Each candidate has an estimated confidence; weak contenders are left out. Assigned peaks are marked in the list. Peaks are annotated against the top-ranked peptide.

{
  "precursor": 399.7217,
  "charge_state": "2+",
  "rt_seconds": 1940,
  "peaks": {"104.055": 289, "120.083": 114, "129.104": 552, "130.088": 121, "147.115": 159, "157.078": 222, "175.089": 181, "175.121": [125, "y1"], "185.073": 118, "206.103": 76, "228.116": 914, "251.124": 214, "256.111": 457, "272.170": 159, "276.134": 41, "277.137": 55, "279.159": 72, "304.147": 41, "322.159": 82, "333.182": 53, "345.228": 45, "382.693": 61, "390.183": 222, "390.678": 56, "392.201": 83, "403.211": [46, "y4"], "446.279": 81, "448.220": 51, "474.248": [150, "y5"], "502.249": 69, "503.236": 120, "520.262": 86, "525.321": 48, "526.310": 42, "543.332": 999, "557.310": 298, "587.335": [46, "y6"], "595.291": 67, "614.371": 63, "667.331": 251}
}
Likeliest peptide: NPIANGGR (confidence 80%)
Neutral mass: 797.429 Da

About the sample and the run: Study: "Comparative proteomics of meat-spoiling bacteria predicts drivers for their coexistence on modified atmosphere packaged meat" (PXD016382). Sample conditions: material: bacterial cells; medium: meat simulation medium; time: exponential growth phase. The proteins were cleaved with trypsin. Tandem mass spectra were obtained on Q Exactive HF-X by means of HCD fragmentation.